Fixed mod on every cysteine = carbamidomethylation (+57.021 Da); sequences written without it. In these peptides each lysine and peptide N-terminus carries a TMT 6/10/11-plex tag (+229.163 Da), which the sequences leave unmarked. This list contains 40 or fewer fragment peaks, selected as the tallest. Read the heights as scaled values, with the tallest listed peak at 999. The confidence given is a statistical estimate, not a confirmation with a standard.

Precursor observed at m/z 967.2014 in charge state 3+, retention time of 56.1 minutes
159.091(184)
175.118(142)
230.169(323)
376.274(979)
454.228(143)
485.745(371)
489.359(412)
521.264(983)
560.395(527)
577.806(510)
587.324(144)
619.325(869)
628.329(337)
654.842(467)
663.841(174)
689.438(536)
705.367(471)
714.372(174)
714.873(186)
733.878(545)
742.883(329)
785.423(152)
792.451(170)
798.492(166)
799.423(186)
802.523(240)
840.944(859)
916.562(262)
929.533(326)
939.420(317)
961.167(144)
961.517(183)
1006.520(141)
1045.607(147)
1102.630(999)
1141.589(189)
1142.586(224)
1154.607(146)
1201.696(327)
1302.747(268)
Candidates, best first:
1. DM[+15.9949]LHLDALTATGLTVGENLEALK [99%]
Elemental formula: C121[13C]8H217N29[15N]2O41S | Monoisotopic mass: 2898.5778 Da | Precursor error: +1.6 ppm | Explained intensity: 82% | Bonds covered: 16 of 22 | Protein match: Dihydroxy-acid dehydratase (ilvD, A0A6P1ZKK4) | Observed mass: 2898.582 Da
Identified fragments:
ion	m/z
cleaved tag	230.169
y(1)	376.274
b(6)(2+)	485.745
y(2)	489.359
b(7)(2+)	521.264
y(3)	560.395
b(8)(2+)	577.806
b(9)-18(2+)	619.325
b(9)(2+)	628.329
b(10)-18(2+)	654.842
y(4)	689.438
b(11)-18(2+)	705.367
b(11)(2+)	714.372
b(11)(2+)+i	714.873
b(12)-18(2+)	733.878
b(12)(2+)	742.883
b(13)(2+)	799.423
y(5)	802.523
b(14)-18(2+)	840.944
y(6)	916.562
p-17(3+)	961.517
y(7)	1045.607
y(8)	1102.630
b(8)	1154.607
y(9)	1201.696
y(10)	1302.747

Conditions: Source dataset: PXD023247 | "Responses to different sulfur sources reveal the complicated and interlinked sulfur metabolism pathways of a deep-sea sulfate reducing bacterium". Organism of origin: Oceanidesulfovibrio marinus. Sample details: run type: fraction series; strain: CS1; material: cells. Proteolysis was carried out with trypsin. Measured on Q Exactive Plus (HCD).